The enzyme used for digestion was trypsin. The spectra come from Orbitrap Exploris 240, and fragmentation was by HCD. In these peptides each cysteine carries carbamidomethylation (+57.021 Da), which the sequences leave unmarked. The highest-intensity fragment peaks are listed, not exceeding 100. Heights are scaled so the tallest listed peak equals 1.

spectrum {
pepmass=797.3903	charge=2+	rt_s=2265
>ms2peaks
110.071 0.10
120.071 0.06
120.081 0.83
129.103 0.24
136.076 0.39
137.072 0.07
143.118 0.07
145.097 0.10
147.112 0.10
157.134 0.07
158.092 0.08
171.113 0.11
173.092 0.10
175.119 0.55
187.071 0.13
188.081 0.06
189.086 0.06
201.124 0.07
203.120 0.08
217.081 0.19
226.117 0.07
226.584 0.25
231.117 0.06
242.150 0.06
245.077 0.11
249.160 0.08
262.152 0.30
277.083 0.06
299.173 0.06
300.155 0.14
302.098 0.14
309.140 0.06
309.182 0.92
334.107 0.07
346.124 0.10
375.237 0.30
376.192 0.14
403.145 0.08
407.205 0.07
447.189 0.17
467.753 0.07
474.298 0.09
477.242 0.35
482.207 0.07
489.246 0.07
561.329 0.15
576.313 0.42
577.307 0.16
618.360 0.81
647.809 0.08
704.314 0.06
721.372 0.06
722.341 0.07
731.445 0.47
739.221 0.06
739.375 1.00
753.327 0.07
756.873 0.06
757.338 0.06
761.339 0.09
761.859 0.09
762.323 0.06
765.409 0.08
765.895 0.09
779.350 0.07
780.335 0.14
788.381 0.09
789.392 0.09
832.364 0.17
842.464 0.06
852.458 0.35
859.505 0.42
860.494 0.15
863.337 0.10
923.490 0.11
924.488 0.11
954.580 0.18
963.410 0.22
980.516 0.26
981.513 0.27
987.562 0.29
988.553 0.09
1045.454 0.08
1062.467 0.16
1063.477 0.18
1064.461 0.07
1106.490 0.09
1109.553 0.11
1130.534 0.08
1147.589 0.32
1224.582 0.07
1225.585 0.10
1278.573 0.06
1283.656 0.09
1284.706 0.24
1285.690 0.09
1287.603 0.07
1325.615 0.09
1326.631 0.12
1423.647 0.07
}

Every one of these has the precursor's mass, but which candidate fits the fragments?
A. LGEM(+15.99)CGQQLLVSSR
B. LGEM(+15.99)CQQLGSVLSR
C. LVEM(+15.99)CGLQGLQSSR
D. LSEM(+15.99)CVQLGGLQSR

LGEM(+15.99)CQQLGSVLSR, candidate B.

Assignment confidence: confident
Fragment annotation:
  143.118 a2
  158.092 y1-NH3
  171.113 b2
  175.119 y1
  262.152 y2
  299.173 internal QLG
  300.155 b3
  334.107 internal GEM(+15.99)
  375.237 y3
  447.189 b4
  474.298 y4
  561.329 y5
  618.360 y6
  647.809 y11++
  731.445 y7
  788.381 p-H2O++
  842.464 y8-NH3
  859.505 y8
  863.337 b7
  987.562 y9
  1147.589 y10
  1423.647 y12